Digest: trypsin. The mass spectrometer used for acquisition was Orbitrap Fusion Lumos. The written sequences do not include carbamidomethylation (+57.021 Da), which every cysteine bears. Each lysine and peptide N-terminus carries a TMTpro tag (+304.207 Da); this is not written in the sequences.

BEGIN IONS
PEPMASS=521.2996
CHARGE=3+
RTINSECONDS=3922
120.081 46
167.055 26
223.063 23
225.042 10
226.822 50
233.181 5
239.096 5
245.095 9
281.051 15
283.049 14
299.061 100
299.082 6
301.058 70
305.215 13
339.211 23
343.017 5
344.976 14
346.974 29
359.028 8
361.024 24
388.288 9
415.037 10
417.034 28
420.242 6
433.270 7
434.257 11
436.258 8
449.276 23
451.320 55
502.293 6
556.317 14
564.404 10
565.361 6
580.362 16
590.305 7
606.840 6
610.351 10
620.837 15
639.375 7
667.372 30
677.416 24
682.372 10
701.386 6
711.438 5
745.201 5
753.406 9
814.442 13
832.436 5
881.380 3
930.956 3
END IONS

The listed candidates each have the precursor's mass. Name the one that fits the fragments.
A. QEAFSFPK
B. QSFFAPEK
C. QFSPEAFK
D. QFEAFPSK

B, which is QSFFAPEK.

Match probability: 99%
Ion assignments: immonium F 120.081, intact tag 305.215, y3^2 339.211, b1 433.270, y1 451.320, b2-18 502.293, y2 580.362, a3 639.375, b3 667.372, y3 677.416, b4 814.442